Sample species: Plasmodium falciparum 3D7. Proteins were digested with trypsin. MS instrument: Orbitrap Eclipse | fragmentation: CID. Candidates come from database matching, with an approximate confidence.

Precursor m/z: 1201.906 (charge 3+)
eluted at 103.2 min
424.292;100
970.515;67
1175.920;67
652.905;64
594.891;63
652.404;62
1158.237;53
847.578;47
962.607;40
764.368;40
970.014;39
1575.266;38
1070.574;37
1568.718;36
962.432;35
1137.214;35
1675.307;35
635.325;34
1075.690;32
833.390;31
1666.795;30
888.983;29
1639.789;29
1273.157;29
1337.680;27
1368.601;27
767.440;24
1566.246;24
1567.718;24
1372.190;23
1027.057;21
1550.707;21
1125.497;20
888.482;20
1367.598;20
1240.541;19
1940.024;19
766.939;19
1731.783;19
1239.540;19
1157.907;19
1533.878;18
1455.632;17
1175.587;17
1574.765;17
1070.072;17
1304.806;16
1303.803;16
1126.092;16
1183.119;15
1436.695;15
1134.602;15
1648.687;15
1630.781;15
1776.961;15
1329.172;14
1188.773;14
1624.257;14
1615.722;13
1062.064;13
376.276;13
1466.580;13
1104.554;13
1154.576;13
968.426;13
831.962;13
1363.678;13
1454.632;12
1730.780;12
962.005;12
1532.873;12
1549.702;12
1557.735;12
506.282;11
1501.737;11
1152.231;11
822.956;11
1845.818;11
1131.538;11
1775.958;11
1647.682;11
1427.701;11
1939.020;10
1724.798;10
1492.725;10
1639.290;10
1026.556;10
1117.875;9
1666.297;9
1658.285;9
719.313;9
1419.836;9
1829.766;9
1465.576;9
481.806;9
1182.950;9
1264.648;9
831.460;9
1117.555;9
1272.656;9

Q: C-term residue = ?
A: Residue: lysine (K).

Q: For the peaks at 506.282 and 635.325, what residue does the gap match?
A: The difference is 129.043, which corresponds to glutamate (E), residue mass 129.043.

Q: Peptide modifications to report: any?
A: Yes, the following: a TMT 6/10/11-plex tag on the N-terminus, phosphorylation on S5, a TMT 6/10/11-plex tag on K22 and a TMT 6/10/11-plex tag on K23.

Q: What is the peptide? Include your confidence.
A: {"(tmt)-EFEES(ph)EYNQSIYNENDDIIDNK(tmt)K(tmt)": "confident, 99%"}

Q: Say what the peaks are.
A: y(1) = 376.276; y(3) = 847.578; y(3)²⁺ = 424.292; y(4) = 962.607; y(4)²⁺ = 481.806; y(5) = 1075.690; y(6) = 1188.773; y(6)²⁺ = 594.891; y(7) = 1303.803; y(7)²⁺ = 652.404; y(9) = 1532.873; y(9)²⁺ = 766.939; y(10)²⁺ = 831.460; y(11) = 1775.958; y(11)²⁺ = 888.482; y(12) = 1939.020; y(12)²⁺ = 970.014; y(13)²⁺ = 1026.556; y(14)²⁺ = 1070.072; y(17)²⁺ = 1272.656; b(2) = 506.282; b(3) = 635.325; b(4) = 764.368; b(9) = 1465.576; b(5)-H3PO4 = 833.390; b(6)-H3PO4 = 962.432; b(7)-H3PO4 = 1125.497; b(8)-H3PO4 = 1239.540; b(9)-H3PO4 = 1367.598; b(10)-H3PO4 = 1454.632; b(11)-H3PO4 = 1567.718; b(11)-H2O = 1647.682; b(12)-H3PO4 = 1730.780; y(7)²⁺ M+1 = 652.905; y(9)²⁺ M+1 = 767.440; y(10)²⁺ M+1 = 831.962; y(11)²⁺ M+1 = 888.983; y(12)²⁺ M+1 = 970.515; y(13)²⁺ M+1 = 1027.057; y(14)²⁺ M+1 = 1070.574; b(8)-H3PO4 M+1 = 1240.541; y(7) M+1 = 1304.806; b(9)-H3PO4 M+1 = 1368.601; b(10)-H3PO4 M+1 = 1455.632; b(9) M+1 = 1466.580; y(9) M+1 = 1533.878; b(11)-H3PO4 M+1 = 1568.718; b(11)-H2O M+1 = 1648.687; b(12)-H3PO4 M+1 = 1731.783; y(11) M+1 = 1776.961; y(12) M+1 = 1940.024